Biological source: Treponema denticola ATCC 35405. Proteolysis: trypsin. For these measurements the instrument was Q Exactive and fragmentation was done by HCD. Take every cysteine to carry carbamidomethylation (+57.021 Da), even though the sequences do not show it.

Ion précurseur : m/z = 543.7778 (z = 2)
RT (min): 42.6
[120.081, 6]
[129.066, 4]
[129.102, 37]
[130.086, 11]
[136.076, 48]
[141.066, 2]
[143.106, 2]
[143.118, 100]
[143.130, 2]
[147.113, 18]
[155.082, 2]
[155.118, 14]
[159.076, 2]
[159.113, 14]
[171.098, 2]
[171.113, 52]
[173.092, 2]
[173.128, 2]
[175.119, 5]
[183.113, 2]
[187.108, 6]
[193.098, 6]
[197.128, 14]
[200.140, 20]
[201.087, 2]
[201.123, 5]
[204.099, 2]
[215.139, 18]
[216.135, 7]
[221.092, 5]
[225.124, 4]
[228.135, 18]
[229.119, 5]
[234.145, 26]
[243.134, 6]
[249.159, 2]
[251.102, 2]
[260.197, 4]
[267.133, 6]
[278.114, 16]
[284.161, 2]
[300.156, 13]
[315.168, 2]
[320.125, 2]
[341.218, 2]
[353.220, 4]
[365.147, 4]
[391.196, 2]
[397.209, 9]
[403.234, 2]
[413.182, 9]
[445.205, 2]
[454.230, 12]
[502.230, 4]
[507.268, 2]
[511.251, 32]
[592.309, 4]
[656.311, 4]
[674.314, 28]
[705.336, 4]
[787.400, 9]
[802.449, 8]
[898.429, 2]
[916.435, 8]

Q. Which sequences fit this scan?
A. AVEIYGGYSK
Estimated probability: 0.99
Competing matches: n/a

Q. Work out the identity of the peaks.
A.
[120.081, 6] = unknown
[129.066, 4] = unknown
[129.102, 37] = y1-H2O
[130.086, 11] = y1-NH3
[136.076, 48] = imm Y
[141.066, 2] = unknown
[143.106, 2] = unknown
[143.118, 100] = a2
[143.130, 2] = unknown
[147.113, 18] = y1
[155.082, 2] = unknown
[155.118, 14] = unknown
[159.076, 2] = unknown
[159.113, 14] = unknown
[171.098, 2] = unknown
[171.113, 52] = b2
[173.092, 2] = unknown
[173.128, 2] = unknown
[175.119, 5] = unknown
[183.113, 2] = unknown
[187.108, 6] = unknown
[193.098, 6] = int. YG-CO
[197.128, 14] = unknown
[200.140, 20] = unknown
[201.087, 2] = unknown
[201.123, 5] = int. VE-CO
[204.099, 2] = unknown
[215.139, 18] = int. EI-CO
[216.135, 7] = y2-H2O
[221.092, 5] = int. YG
[225.124, 4] = int. EI-H2O
[228.135, 18] = unknown
[229.119, 5] = int. VE
[234.145, 26] = y2
[243.134, 6] = int. EI
[249.159, 2] = unknown
[251.102, 2] = int. YS
[260.197, 4] = unknown
[267.133, 6] = unknown
[278.114, 16] = int. YGG
[284.161, 2] = unknown
[300.156, 13] = b3
[315.168, 2] = unknown
[320.125, 2] = unknown
[341.218, 2] = unknown
[353.220, 4] = unknown
[365.147, 4] = int. GGYS
[391.196, 2] = int. IYGG
[397.209, 9] = y3
[403.234, 2] = unknown
[413.182, 9] = unknown
[445.205, 2] = unknown
[454.230, 12] = y4
[502.230, 4] = unknown
[507.268, 2] = unknown
[511.251, 32] = y5
[592.309, 4] = unknown
[656.311, 4] = unknown
[674.314, 28] = y6
[705.336, 4] = unknown
[787.400, 9] = y7
[802.449, 8] = unknown
[898.429, 2] = y8-H2O
[916.435, 8] = y8

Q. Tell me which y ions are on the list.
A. y1, y2, y3, y4, y5, y6, y7 and y8.

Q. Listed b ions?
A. b2 and b3.

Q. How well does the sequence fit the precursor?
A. The m/z calculates to 543.7769, so the error is +1.6 ppm.